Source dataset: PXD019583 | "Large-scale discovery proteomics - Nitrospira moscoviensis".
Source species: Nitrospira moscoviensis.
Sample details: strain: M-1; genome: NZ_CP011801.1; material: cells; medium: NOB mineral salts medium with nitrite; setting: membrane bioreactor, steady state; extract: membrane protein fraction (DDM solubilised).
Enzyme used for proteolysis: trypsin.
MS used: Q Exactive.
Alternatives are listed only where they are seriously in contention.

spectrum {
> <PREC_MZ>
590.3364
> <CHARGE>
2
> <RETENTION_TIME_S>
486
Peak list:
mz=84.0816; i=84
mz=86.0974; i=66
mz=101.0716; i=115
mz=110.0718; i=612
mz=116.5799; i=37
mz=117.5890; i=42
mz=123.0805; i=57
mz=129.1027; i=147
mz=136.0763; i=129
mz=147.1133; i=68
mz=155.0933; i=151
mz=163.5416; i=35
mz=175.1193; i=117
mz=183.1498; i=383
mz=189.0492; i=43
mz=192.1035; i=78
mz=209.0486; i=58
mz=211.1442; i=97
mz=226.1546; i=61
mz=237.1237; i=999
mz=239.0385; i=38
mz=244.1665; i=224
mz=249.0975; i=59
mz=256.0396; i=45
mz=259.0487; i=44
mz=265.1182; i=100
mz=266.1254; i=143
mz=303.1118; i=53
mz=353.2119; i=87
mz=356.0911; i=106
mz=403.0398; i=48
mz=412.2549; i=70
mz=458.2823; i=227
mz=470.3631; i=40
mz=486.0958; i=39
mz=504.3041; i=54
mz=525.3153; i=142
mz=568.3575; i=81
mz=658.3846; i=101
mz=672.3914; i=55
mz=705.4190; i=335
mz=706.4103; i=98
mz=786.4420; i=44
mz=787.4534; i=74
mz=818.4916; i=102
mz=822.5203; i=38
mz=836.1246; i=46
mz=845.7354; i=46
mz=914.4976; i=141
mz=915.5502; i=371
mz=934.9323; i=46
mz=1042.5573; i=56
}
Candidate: TYPIHRPAPK
How sure: 99%
Elemental formula: C55H86N16O13; Theoretical neutral mass: 1178.6560 Da; Matched intensity: 67%; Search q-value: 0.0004; Source protein: ATP synthase subunit beta (atpD, A0A0K2G7Z8); Protein positions: 115-124
Assignments: 84.0816 (K-NH3 immonium), 86.0974 (L/I immonium), 110.0718 (H immonium), 129.1027 (y1-H2O), 136.0763 (Y immonium), 147.1133 (y1), 183.1498 (int PI-CO), 211.1442 (int PI), 226.1546 (y2-H2O), 237.1237 (a2), 244.1665 (y2), 265.1182 (b2), 353.2119 (y6^2), 412.2549 (y4), 458.2823 (y8^2), 504.3041 (int PIHR), 568.3575 (y5), 672.3914 (int PIHRPA), 705.4190 (y6), 818.4916 (y7), 915.5502 (y8)